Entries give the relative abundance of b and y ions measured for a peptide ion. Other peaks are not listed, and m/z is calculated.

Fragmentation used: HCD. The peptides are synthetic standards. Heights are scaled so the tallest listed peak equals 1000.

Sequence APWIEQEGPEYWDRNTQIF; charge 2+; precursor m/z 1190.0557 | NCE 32
166.086 / 100 = y1+
169.097 / 320 = b2+
279.170 / 60 = y2+
355.176 / 1000 = b3+
468.261 / 280 = b4+
597.303 / 230 = b5+
725.362 / 190 = b6+
778.421 / 320 = y6+
854.404 / 170 = b7+
893.448 / 160 = y7+
911.426 / 100 = b8+
1050.974 / 100 = b17++
1079.527 / 230 = y8+
1242.590 / 140 = y9+
1468.686 / 290 = y11+
1525.707 / 520 = y12+
1654.750 / 230 = y13+
1782.808 / 120 = y14+
1911.851 / 130 = y15+

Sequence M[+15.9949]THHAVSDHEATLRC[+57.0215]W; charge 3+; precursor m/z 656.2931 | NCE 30
205.097 / 81 = y1+
249.090 / 54 = b2+
365.128 / 54 = y2+
386.149 / 108 = b3+
448.190 / 81 = b8++
516.719 / 378 = b9++
521.229 / 108 = y3+
523.208 / 108 = b4+
536.753 / 378 = y8++
581.241 / 595 = b10++
594.267 / 243 = y9++
616.759 / 216 = b11++
634.313 / 162 = y4+
637.783 / 135 = y10++
667.283 / 108 = b12++
687.317 / 81 = y11++
693.314 / 135 = b6+
722.836 / 378 = y12++
723.825 / 135 = b13++
735.361 / 378 = y5+
791.365 / 567 = y13++
806.398 / 1000 = y6+
859.894 / 162 = y14++
895.373 / 351 = b8+
910.418 / 54 = y15++
935.440 / 622 = y7+
1072.499 / 54 = y8+

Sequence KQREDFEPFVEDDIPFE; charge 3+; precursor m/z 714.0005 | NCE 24
148.060 / 80 = y1+
295.129 / 90 = y2+
392.182 / 690 = y3+
589.285 / 10 = b9++
638.820 / 40 = b10++
703.341 / 40 = b11++
760.854 / 20 = b12++
818.368 / 400 = b13++
874.910 / 1000 = b14++
923.436 / 40 = b15++
933.442 / 30 = b7+
996.971 / 70 = b16++

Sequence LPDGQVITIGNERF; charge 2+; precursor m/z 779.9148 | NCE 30
166.086 / 24 = y1+
211.144 / 94 = b2+
322.187 / 82 = y2+
326.171 / 129 = b3+
383.193 / 71 = b4+
451.230 / 47 = y3+
511.251 / 259 = b5+
565.273 / 82 = y4+
610.320 / 459 = b6+
622.294 / 624 = y5+
697.375 / 59 = b13++
723.373 / 788 = y13++
735.378 / 306 = y6+
824.451 / 59 = b8+
836.426 / 965 = y7+
937.535 / 35 = b9+
949.510 / 1000 = y8+
1048.579 / 482 = y9+
1176.637 / 82 = y10+
1233.659 / 200 = y11+
1348.686 / 294 = y12+
1445.738 / 47 = y13+

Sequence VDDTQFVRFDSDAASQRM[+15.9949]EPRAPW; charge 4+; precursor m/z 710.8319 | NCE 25
215.103 / 276 = b2+
330.130 / 69 = b3+
431.177 / 46 = b4+
481.241 / 23 = b8++
559.236 / 34 = b5+
612.288 / 34 = b10++
626.341 / 46 = y5+
637.309 / 23 = y10++
672.828 / 46 = y11++
679.318 / 195 = y17+++
708.346 / 92 = y12++
712.341 / 103 = y18+++
713.318 / 34 = b12++
761.364 / 264 = y19+++
765.860 / 23 = y13++
804.050 / 264 = y20+++
805.373 / 23 = b7+
809.376 / 80 = y14++
837.733 / 230 = y21+++
866.889 / 23 = y15++
876.075 / 1000 = y22+++
902.419 / 23 = y7+
914.417 / 931 = y23+++
940.423 / 46 = y16++